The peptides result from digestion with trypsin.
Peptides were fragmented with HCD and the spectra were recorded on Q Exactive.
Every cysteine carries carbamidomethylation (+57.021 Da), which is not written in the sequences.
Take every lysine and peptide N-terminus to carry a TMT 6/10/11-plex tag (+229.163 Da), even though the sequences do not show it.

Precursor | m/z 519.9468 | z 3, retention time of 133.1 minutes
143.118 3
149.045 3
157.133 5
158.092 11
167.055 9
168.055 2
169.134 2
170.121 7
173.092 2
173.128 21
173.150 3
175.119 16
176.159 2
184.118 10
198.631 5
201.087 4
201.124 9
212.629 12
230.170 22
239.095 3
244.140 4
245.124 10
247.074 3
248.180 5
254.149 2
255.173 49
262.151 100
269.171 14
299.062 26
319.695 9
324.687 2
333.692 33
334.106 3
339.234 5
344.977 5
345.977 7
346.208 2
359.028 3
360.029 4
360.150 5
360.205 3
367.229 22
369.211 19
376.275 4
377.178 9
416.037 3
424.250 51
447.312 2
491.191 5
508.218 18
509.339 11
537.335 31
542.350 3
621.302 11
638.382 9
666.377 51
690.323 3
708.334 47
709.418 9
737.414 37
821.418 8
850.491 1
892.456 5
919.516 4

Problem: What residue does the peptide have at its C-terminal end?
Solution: Arginine, i.e. R.

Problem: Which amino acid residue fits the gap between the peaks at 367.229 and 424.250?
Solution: For a gap of 57.021, the match is glycine (G), with residue mass 57.021.

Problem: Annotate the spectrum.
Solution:
| m/z | ion |
|---|---|
| 175.119 | y1 +R |
| 262.151 | y2 +S |
| 377.178 | y3 +D |
| 508.218 | y4 +M |
| 621.302 | y5 +I |
| 708.334 | y6 +S |
| 821.418 | y7 +I |
| 892.456 | y8 +A |
| 367.229 | b1 +H |
| 184.118 | b1^2 |
| 424.250 | b2 +G |
| 212.629 | b2^2 |
| 537.335 | b3 +L |
| 269.171 | b3^2 |
| 666.377 | b4 +E |
| 333.692 | b4^2 |
| 737.414 | b5 +A |
| 369.211 | b5^2 |
| 850.491 | b6 +I |
| 158.092 | y1-17 |
| 244.140 | y2-18 |
| 245.124 | y2-17 |
| 360.150 | y3-17 |
| 491.191 | y4-17 |
| 690.323 | y6-18 |
| 324.687 | b4-18^2 |
| 360.205 | b5-18^2 |
| 919.516 | b7-18 |
| 339.234 | a1 |
| 509.339 | a3 |
| 638.382 | a4 |
| 709.418 | a5 |
| 173.092 | EA-28 internal |
| 173.128 | IS-28 internal |
| 201.087 | EA internal |
| 201.124 | IS internal |
| 247.074 | MD internal |
| 334.106 | MDS internal |
| 230.170 | intact tag |

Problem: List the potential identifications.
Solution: HGLEAISIMDSR (confident)

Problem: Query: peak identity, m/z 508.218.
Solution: The identity of the m/z 508.218 peak is y4: the last 4 residues (MDSR), charge 1+.

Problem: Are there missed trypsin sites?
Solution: No site was missed.

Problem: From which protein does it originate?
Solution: Valine--tRNA ligase (VARS1, P26640), residues 607 to 618.